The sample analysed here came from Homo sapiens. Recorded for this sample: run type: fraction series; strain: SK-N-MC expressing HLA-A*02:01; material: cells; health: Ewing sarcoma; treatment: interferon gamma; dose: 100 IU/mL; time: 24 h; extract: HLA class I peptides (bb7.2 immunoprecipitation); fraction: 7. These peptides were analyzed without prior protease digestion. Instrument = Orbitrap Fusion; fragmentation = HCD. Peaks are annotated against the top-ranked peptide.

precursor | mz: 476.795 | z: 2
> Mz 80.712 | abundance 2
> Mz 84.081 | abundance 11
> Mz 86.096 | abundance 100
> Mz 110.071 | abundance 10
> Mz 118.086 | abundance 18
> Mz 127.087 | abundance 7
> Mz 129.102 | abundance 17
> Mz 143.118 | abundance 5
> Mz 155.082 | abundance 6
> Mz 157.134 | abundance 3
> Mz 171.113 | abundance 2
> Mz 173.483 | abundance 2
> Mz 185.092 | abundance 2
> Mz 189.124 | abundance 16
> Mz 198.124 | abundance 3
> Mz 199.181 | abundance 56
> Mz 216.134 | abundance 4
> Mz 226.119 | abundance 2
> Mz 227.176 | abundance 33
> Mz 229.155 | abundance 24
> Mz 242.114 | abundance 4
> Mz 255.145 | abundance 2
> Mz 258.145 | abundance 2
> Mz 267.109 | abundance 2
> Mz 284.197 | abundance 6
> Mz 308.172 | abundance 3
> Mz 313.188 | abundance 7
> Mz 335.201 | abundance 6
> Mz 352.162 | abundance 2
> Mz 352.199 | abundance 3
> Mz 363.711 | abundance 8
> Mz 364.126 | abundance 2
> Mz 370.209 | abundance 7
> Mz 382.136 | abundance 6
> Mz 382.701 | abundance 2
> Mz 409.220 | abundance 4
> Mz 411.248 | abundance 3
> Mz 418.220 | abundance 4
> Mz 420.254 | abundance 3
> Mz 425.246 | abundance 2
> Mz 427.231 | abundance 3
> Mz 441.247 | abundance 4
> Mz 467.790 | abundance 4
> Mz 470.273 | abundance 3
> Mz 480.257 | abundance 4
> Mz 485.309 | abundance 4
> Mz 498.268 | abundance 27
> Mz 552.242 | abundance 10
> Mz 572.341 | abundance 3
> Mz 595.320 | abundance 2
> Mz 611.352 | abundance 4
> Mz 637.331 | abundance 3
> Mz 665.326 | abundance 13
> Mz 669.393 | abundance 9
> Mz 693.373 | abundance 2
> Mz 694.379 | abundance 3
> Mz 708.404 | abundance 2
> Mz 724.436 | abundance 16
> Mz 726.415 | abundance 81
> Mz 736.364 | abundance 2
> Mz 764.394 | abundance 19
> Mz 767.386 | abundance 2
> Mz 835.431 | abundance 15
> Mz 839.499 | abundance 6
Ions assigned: 229.155 [y2]; 485.309 [y5]; 572.341 [y6]; 669.393 [y7]; 335.201 [y7(2+)]; 726.415 [y8]; 363.711 [y8(2+)]; 839.499 [y9]; 420.254 [y9(2+)]; 227.176 [b2]; 284.197 [b3]; 724.436 [b8]; 411.248 [b9(2+)]; 708.404 [y8-H2O]; 199.181 [a2]; 467.790 [parent-H2O(2+)]; 127.087 [int. GP-CO]; 143.118 [int. LG-CO]; 155.082 [int. GP]; 171.113 [int. LG]; 185.092 [int. PS]; 198.124 [int. SK-H2O]; 216.134 [int. SK]; 226.119 [int. GAP]; 242.114 [int. GPS]; 313.188 [int. PSK]; 370.209 [int. GPSK]; 441.247 [int. PSKGA]; 84.081 [imm K-NH3]; 86.096 [imm L/I]
Best match: LLGPSKGAPL
Conf.: confident
Mods: none; Formula: C44H77N11O12; Share of listed intensity explained: 67%; Backbone bonds with an ion: 7 of 9; Protein's organism: Homo sapiens; Neutral mass: 951.575 Da; Stretches of unproven order: K6-A8